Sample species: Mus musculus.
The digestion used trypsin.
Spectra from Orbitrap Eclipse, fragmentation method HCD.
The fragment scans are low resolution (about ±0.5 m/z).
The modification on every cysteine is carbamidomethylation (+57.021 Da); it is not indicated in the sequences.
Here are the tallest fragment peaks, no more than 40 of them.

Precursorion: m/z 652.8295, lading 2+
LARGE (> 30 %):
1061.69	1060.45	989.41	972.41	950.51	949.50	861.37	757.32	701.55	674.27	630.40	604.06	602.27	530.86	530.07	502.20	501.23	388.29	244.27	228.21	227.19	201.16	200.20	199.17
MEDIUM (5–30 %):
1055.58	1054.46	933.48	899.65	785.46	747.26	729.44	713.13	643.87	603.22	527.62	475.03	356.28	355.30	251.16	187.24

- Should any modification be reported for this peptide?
  No, none to report.

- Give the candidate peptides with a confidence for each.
  SLDQCAEILQK, 99%

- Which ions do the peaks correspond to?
  - 861.37: y7
- 201.16: b2
- 701.55: y6
- 501.23: y4
- 388.29: y3
- 604.06: b5
- 630.40: y5
- 989.41: y8
- 643.87: precursor-H2O²⁺

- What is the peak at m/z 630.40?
  The signal at m/z 630.40 corresponds to y5, namely the last 5 residues (EILQK), charge 1+.

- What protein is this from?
  Zinc finger CCCH-type with G patch domain-containing protein (Zgpat, Q8VDM1), residues 353 to 363.

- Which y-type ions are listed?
  y3, y4, y5, y6, y7 and y8.